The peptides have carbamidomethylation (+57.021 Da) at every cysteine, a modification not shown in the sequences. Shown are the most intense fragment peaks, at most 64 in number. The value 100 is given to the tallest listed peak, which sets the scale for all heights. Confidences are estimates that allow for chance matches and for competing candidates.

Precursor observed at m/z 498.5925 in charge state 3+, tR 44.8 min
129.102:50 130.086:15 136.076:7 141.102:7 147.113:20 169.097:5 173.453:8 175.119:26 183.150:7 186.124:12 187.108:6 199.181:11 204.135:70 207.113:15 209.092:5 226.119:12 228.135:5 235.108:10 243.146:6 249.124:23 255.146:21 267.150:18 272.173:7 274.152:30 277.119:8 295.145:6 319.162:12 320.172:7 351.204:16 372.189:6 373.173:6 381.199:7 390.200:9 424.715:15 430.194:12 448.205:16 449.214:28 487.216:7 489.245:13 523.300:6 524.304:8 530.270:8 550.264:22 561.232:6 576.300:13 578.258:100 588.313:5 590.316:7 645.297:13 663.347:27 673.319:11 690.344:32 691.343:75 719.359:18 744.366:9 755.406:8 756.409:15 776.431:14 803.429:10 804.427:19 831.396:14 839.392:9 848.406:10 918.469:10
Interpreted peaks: 147.113 is y1 +K; 204.135 is y2 +G; 319.162 is y3 +D; 448.205 is y4 +E; 576.300 is y5 +K; 690.344 is y6 +N; 803.429 is y7 +I; 320.172 is b2 +RY; 449.214 is b3 +E; 578.258 is b4 +E; 691.343 is b5 +L; 804.427 is b6 +I; 918.469 is b7 +N; 588.313 is b9^2+ +KE; 129.102 is y1-18; 130.086 is y1-17; 186.124 is y2-18; 187.108 is y2-17; 430.194 is y4-18; 561.232 is b4-17; 550.264 is a4; 663.347 is a5; 776.431 is a6; 228.135 is IN internal; 243.146 is NK internal; 372.189 is NKE internal; 373.173 is KED internal; 487.216 is NKED internal; 136.076 is Y immonium
Top candidate: RYEELINKEDGK (prob. 99%)
Calculated mass: 1492.7522 Da; Mass error: +2.3 ppm; Matched intensity: 60%; Cleavages seen: 10 of 11; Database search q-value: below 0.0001; Source protein: Choline/ethanolamine kinase (HMPREF0397_0551, D5RBG6); Residues: 374-385; Taxon: Fusobacterium nucleatum; Measured neutral mass: 1492.756 Da
Likely also present: FEESLNEK, charge 2, m/z 498.24; its peaks: 277.119 is b2; 390.200 is y3; 590.316 is y5; 719.359 is y6; 848.406 is y7

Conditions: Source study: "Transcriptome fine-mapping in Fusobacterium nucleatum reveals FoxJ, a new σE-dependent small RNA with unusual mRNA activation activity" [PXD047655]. The analysed material came from Fusobacterium nucleatum subsp. nucleatum ATCC 23726. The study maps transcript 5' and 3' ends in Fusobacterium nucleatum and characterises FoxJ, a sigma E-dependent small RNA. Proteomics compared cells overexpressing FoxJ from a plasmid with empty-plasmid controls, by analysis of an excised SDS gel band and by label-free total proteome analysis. The sample: strain: ATCC 23726; material: cells; genome: NZ_CP028109.1. The enzyme used for digestion was trypsin. Instrument used: Orbitrap Fusion. Fragmentation used: HCD.